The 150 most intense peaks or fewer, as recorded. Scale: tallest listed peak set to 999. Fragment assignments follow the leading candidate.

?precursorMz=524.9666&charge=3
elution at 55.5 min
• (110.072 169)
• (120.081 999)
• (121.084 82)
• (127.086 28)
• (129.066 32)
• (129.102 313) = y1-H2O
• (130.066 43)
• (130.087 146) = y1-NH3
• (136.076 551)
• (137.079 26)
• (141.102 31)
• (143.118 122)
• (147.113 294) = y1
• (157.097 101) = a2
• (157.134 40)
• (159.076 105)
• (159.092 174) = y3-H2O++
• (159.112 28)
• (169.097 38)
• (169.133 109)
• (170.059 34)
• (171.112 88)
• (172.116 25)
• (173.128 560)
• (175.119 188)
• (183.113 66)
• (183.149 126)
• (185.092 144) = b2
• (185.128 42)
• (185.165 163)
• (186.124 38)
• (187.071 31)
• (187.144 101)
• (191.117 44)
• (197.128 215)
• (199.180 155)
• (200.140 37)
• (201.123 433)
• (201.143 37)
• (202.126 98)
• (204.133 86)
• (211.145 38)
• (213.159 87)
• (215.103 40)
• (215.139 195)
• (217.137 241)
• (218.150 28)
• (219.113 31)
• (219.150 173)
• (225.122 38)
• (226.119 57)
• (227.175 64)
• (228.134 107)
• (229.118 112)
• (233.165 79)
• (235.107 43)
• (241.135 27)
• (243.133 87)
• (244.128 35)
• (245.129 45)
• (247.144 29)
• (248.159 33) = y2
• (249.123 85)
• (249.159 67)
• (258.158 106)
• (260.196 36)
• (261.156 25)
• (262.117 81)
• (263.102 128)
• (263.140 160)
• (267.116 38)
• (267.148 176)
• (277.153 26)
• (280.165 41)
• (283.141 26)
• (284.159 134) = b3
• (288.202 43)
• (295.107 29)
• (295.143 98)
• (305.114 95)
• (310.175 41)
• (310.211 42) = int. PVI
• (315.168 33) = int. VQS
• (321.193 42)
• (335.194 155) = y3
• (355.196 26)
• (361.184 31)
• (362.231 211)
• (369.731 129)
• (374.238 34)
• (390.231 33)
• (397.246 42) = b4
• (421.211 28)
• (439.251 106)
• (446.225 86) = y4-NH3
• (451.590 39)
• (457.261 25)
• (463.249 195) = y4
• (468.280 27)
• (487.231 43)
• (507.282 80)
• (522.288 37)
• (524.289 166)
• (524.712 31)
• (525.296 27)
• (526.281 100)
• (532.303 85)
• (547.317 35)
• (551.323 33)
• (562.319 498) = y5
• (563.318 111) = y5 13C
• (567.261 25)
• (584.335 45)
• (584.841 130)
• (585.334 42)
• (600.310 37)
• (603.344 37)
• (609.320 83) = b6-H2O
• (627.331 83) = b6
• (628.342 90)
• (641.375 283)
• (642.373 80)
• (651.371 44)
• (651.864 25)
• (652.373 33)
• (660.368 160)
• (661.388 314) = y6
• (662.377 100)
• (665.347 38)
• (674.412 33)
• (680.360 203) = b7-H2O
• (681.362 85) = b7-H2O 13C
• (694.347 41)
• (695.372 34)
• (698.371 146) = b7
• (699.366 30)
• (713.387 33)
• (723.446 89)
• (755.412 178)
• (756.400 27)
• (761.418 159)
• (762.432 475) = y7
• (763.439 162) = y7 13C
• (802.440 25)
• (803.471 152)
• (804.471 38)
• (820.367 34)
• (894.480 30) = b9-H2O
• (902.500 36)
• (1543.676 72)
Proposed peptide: SPVIETAITVVQSTK (prob. 99%)
Elemental formula: C69H121N17O24
Calculated mass: 1571.8770 Da
Mass error: +0.6 ppm
Explained intensity: 26%
Bonds covered: 12 of 14
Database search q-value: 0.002
Precursor neutral mass: 1571.878 Da
Order taken from the database: S1-P2, E5-T6

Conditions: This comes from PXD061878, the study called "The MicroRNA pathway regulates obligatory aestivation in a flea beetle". Organism of origin: Psylliodes chrysocephalus. Sample conditions: material: whole body, adult females (pool of 4). Protease for the digest: trypsin. How were the spectra acquired? On Q Exactive, using HCD.